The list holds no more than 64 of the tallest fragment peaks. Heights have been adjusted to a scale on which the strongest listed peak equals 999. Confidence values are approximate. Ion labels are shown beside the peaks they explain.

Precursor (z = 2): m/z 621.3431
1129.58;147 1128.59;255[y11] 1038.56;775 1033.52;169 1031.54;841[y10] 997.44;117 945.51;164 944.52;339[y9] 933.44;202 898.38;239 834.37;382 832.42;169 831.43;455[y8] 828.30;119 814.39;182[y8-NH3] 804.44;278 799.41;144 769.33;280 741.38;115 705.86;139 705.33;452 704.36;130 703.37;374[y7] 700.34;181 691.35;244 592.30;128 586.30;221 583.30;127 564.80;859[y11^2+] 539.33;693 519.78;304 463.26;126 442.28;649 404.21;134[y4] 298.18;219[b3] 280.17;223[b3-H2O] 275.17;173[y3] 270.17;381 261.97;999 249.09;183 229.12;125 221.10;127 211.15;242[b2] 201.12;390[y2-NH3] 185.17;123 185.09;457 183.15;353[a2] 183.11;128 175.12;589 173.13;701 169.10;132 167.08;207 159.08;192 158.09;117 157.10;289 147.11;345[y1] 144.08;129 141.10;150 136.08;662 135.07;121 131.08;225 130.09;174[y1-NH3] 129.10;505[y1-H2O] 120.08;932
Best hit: IPSIQS(+27.99)AIEGAK (high)
Molecular formula: C54H92N14O19
Precursor mass error: +4.3 ppm
Share of listed intensity explained: 31%
Cleavages seen: 8 of 11
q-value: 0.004
Order not shown by the fragments: S6-I8, G10-A11

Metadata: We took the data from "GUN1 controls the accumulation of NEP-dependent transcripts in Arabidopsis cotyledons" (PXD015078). The sample material stems from Arabidopsis thaliana. Sample conditions: strain: Col-0; genotype: wild type; material: seedlings (cotyledons); treatment: lincomycin; time: 6 days after sowing; extract: soluble protein fraction. For digestion, trypsin was used. Instrument used: Q Exactive.